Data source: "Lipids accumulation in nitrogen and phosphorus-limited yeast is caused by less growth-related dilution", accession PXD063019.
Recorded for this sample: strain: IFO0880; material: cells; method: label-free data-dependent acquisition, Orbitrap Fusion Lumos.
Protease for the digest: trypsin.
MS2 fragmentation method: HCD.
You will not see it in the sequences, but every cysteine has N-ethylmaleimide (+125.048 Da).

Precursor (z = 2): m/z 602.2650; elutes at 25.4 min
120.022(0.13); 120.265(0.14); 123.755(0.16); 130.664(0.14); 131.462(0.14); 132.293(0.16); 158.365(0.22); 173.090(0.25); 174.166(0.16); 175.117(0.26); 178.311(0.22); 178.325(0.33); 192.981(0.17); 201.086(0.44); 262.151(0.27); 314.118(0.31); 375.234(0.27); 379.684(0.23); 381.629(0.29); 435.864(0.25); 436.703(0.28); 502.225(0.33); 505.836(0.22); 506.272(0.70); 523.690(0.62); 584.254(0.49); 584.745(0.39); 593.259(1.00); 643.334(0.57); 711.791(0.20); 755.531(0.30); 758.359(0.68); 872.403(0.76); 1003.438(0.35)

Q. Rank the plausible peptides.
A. EAMNDHMLSR
Confidence: 0.99

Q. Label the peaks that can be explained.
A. y1 at 175.117; y2 at 262.151; y3 at 375.234; y4 at 506.272; y5 at 643.334; y6 at 758.359; y6^2 at 379.684; y7 at 872.403; y7^2 at 436.703; y8 at 1003.438; y8^2 at 502.225; b2 at 201.086; b3-18 at 314.118; a2 at 173.090; parent-18^2 at 593.259

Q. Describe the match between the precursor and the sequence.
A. Calculated m/z 602.2659 implies an error of -1.5 ppm.

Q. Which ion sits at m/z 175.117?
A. The peak at m/z 175.117 is y1: the last residue (R), charge 1+.

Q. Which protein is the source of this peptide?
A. RNA helicase (AAT19DRAFT_12967, A0A2T0AD62, Rhodotorula toruloides), residues 192 to 201; it is shared, with other genes numbering 3.

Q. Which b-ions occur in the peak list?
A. b2.